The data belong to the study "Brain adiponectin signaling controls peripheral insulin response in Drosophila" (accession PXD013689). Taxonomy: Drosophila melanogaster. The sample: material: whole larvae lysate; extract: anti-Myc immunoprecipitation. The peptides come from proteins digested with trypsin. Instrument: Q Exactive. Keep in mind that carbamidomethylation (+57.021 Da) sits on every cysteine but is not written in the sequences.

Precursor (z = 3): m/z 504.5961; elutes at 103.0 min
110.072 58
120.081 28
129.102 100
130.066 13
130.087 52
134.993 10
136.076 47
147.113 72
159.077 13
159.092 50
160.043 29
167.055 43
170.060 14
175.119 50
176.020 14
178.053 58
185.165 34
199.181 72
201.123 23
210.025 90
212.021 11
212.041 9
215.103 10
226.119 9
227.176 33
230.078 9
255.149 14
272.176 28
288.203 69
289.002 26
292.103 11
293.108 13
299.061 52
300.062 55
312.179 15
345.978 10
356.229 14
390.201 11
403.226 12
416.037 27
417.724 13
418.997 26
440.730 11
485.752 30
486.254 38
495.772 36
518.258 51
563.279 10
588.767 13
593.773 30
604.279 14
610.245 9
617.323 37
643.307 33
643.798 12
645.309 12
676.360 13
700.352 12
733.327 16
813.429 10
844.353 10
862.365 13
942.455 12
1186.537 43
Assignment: ILVDEEHLTWEK (0.99)
Formula: C69H106N16O22
Calculated mass: 1510.7668 Da
Error: -0.2 ppm
Intensity explained: 32%
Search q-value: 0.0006
Protein match: Glycogen phosphorylase (Glyp, Q9XTL9)
Observed mass: 1510.766 Da
What each peak is: 110.072 Imm-H; 129.102 y(1)-H2O+; 130.066 y(2)-NH3++; 130.087 y(1)-NH3+; 147.113 y(1)+; 159.092 Imm-W; 199.181 a(2)+; 227.176 b(2)+; 563.279 y(4)+; 593.773 y(9)++; 643.307 y(10)++; 676.360 y(5)+; 813.429 y(6)+; 1186.537 y(9)+